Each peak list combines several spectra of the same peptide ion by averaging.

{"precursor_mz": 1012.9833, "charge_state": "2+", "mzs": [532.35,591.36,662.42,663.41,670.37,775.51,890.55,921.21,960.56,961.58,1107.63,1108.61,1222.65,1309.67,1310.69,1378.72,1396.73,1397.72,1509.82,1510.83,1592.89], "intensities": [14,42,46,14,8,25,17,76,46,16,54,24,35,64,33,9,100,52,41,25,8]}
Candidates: {"IAPSM[Oxidation]LSSDFANLASEAER": "secure"}
Modified residues: oxidation on M5 | Formula: C85H137N23O32S | Cleavages seen: 10 of 18 | Residues whose order the peaks leave open: I1-A2, P3-M5, A11-N12, S15-R19
Labelled peaks: 591.36 -> y5, 662.42 -> y6, 663.41 -> y6 13C, 775.51 -> y7, 890.55 -> a9, 921.21 -> y17++, 960.56 -> y9, 961.58 -> y9 13C, 1107.63 -> y10, 1108.61 -> y10 13C, 1222.65 -> y11, 1309.67 -> y12, 1310.69 -> y12 13C, 1378.72 -> y13-H2O, 1396.73 -> y13, 1397.72 -> y13 13C, 1509.82 -> y14, 1510.83 -> y14 13C

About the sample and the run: The origin of the sample is Zea mays. Fragmentation was done with HCD. Expect fragment mass errors of up to 0.5 m/z.